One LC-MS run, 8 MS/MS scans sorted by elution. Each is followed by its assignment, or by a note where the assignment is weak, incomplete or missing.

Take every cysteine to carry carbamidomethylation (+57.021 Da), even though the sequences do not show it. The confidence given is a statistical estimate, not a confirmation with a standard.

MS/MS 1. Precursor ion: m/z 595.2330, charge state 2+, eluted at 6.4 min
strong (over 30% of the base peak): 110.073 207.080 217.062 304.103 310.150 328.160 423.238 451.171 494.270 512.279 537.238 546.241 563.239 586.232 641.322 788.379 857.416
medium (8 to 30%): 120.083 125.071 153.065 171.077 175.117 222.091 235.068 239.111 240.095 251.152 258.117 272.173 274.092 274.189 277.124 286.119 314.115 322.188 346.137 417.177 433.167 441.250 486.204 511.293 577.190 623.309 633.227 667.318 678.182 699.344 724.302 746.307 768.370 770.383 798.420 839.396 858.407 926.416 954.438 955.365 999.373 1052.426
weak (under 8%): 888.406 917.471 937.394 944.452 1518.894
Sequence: M[+15.9949]SS[+79.9663]FEALHTA - 90%; M[+15.9949]S[+79.9663]SFEALHTA - 10%
Mods: oxidation on M1 and phosphorylation on S3
Ions assigned, assuming the first: 328.16 (y3+) | 512.28 (y5+) | 641.32 (y6+) | 678.18 (b5+) | 310.15 (y3-H2O+) | 423.24 (y4-H2O+) | 494.27 (y5-H2O+) | 623.31 (y6-H2O+) | 770.38 (y7-H2O+) | 857.42 (y8-H3PO4+) | 171.08 (b2-CH4SO+) | 217.06 (b2-H2O+) | 207.08 (a2+) | 546.24 (p-H3PO4++) | 239.11 (int(HT)) | 322.19 (int(ALH)) | 110.07 (Imm-H)

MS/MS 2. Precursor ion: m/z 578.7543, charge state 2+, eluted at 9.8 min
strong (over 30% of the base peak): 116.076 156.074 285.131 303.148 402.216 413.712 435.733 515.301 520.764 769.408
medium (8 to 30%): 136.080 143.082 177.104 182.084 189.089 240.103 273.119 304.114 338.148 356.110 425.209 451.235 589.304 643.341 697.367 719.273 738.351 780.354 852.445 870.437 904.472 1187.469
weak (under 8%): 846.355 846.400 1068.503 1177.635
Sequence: STTS[+79.9663]GQLVFH - 90%; STT[+79.9663]SGQLVFH - 5%
Mods: phosphorylation on S4
Ions assigned, assuming the first: 156.07 (y1+) | 303.15 (y2+) | 402.22 (y3+) | 515.30 (y4+) | 189.09 (b2+) | 769.41 (y7-H3PO4+) | 435.73 (y8-H3PO4++)

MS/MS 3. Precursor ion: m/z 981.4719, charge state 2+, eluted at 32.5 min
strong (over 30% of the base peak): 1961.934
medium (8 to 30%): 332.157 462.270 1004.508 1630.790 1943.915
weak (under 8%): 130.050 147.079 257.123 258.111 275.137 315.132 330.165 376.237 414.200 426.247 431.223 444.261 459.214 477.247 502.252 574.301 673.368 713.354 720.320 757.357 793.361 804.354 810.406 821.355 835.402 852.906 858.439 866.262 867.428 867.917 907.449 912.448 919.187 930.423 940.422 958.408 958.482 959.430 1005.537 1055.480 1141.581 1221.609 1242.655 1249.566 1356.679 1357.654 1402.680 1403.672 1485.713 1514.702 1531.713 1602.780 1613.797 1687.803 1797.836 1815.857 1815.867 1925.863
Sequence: DLTFENTHPPPPGGAVGQQ - 99%
Mods: none; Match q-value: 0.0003
Ions assigned: 147.08 (y1+) | 275.14 (y2+) | 332.16 (y3+) | 431.22 (y4+) | 502.25 (y5+) | 713.35 (y8+) | 810.41 (y9+) | 907.45 (y10+) | 1004.51 (y11+) | 1141.58 (y12+) | 1356.68 (y14+) | 1485.71 (y15+) | 867.43 (y17++) | 330.17 (b3+) | 720.32 (b6+) | 821.36 (b7+) | 958.41 (b8+) | 1055.48 (b9+) | 1249.57 (b11+) | 1403.67 (b13+) | 1531.71 (b15+) | 1630.79 (b16+) | 1687.80 (b17+) | 1815.87 (b18+) | 130.05 (y1-NH3+) | 257.12 (y2-H2O+) | 258.11 (y2-NH3+) | 315.13 (y3-NH3+) | 414.20 (y4-NH3+) | 804.35 (b7-NH3+) | 940.42 (b8-H2O+) | 1514.70 (b15-NH3+) | 757.36 (b15-H2O++) | 835.40 (b17-H2O++) | 1797.84 (b18-H2O+) | 1602.78 (a16+) | 1961.93 (p+) | 477.25 (int(PPPGGA))

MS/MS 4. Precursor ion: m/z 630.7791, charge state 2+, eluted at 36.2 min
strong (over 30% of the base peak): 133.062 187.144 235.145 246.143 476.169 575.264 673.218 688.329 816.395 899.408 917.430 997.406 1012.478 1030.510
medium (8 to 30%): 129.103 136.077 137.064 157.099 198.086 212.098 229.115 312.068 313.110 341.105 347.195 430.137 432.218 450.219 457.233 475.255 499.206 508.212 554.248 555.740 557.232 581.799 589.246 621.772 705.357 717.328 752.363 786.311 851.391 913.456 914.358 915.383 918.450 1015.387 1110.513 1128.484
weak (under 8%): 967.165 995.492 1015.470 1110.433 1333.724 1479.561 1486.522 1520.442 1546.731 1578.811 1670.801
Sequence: VYS[+79.9663]AGDIQTLN - 98%
Mods: phosphorylation on S3
Ions assigned: 133.06 (y1+) | 246.14 (y2+) | 347.20 (y3+) | 475.26 (y4+) | 430.14 (b3+) | 673.22 (b6+) | 786.31 (b7+) | 914.36 (b8+) | 1128.48 (b10+) | 229.12 (y2-NH3+) | 457.23 (y4-H2O+) | 688.33 (b7-H3PO4+) | 816.40 (b8-H3PO4+) | 917.43 (b9-H3PO4+) | 997.41 (b9-H2O+) | 1030.51 (b10-H3PO4+) | 235.15 (a2+) | 581.80 (p-H3PO4++) | 621.77 (p-H2O++) | 136.08 (Imm-Y)

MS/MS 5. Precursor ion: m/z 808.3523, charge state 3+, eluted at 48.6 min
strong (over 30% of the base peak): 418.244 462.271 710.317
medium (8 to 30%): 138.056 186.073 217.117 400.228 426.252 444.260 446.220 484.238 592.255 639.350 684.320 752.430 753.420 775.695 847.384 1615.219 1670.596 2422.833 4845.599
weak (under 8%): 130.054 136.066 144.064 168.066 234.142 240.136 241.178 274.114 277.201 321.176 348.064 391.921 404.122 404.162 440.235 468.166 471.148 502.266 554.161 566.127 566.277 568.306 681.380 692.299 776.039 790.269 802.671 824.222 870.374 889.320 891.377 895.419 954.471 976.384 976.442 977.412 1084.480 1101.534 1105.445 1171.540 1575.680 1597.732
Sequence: APITQQLPGES[+79.9663]DEEYAEYSSK with an M+1 precursor - 90%
Mods: phosphorylation on S11; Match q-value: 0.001
Ions assigned: 234.14 (y2+) | 321.18 (y3+) | 484.24 (y4+) | 684.32 (y6+) | 847.38 (y7+) | 976.44 (y8+) | 1670.60 (y14+) | 639.35 (b6+) | 752.43 (b7+) | 1575.68 (b14+) | 217.12 (y2-NH3+) | 568.31 (int(PITQQ))

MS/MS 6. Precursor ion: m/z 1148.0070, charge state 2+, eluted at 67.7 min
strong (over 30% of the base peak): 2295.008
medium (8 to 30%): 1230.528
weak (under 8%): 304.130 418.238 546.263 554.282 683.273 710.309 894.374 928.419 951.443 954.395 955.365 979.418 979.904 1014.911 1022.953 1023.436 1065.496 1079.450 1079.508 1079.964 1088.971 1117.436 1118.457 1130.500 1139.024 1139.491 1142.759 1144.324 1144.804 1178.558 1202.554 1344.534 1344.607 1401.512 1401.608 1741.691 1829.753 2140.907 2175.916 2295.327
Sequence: TEDINHEDYLNGPNESFSIT - 90%
Mods: none; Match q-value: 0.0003
Ions assigned: 554.28 (y5+) | 951.44 (y9+) | 1065.50 (y10+) | 1178.56 (y11+) | 710.31 (b6+) | 954.40 (b8+) | 1117.44 (b9+) | 1230.53 (b10+) | 1401.61 (b12+) | 2175.92 (b19+) | 1088.97 (y19-NH3++) | 979.42 (b17-H2O++) | 979.90 (b17-NH3++) | 1023.44 (b18-NH3++) | 1079.96 (b19-NH3++) | 1139.49 (p-NH3++) | 2295.01 (p+)

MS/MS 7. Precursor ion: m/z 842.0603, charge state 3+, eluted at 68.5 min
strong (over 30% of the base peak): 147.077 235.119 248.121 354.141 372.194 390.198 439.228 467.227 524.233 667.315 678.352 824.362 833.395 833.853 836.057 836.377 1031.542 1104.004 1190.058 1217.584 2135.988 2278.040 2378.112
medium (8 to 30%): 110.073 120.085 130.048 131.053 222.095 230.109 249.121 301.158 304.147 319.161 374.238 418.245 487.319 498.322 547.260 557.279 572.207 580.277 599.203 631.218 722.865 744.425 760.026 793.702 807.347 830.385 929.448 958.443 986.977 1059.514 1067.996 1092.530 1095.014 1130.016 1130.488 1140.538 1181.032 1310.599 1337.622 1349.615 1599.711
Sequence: HPSLSGVPEGMWAVGGHSAGGYAATQ - 90%
Mods: none; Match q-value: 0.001
Ions assigned: 147.08 (y1+) | 248.12 (y2+) | 319.16 (y3+) | 390.20 (y4+) | 667.32 (y7+) | 235.12 (b2+) | 678.35 (b7+) | 1092.53 (b11+) | 1349.62 (b13+) | 929.45 (b19++) | 1068.00 (b22++) | 2378.11 (b25+) | 130.05 (y1-NH3+) | 372.19 (y4-H2O+) | 1130.02 (b24-H2O++) | 836.06 (p-H2O+++) | 836.38 (p-NH3+++) | 110.07 (Imm-H)

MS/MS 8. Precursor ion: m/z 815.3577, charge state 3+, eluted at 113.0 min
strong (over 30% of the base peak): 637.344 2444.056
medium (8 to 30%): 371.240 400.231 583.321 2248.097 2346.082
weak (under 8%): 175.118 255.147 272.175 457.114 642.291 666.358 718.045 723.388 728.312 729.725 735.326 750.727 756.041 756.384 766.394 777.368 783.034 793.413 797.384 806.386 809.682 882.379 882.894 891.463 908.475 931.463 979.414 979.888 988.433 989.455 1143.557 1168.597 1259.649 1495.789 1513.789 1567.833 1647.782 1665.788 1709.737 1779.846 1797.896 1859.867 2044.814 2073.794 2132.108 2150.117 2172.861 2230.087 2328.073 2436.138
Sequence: VGSRPGT[+79.9663]PGGVS[+79.9663]SRPQT[+79.9663]PDVPR - 45%; VGSRPGT[+79.9663]PGGVSS[+79.9663]RPQT[+79.9663]PDVPR - 40%; something else - 15%
Ions assigned, assuming the first: 175.12 (y1+) | 272.18 (y2+) | 371.24 (y3+) | 583.32 (y5+) | 989.46 (y8+) | 1709.74 (y15+) | 2044.81 (y18+) | 400.23 (b4+) | 735.33 (b7+) | 728.31 (b14++) | 979.89 (b18++) | 2073.79 (b19+) | 2172.86 (b20+) | 255.15 (y2-NH3+) | 666.36 (y6-H3PO4+) | 891.46 (y8-H3PO4+) | 806.39 (y15-H3PO4++) | 637.34 (b7-H3PO4+) | 882.38 (b17-H3PO4++) | 988.43 (b19-H3PO4++) | 809.68 (p-NH3+++) | 2444.06 (p+)

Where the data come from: Sample details: organism: Physcomitrella patens. Proteins were cut into peptides with trypsin. Spectra from TripleTOF 5600.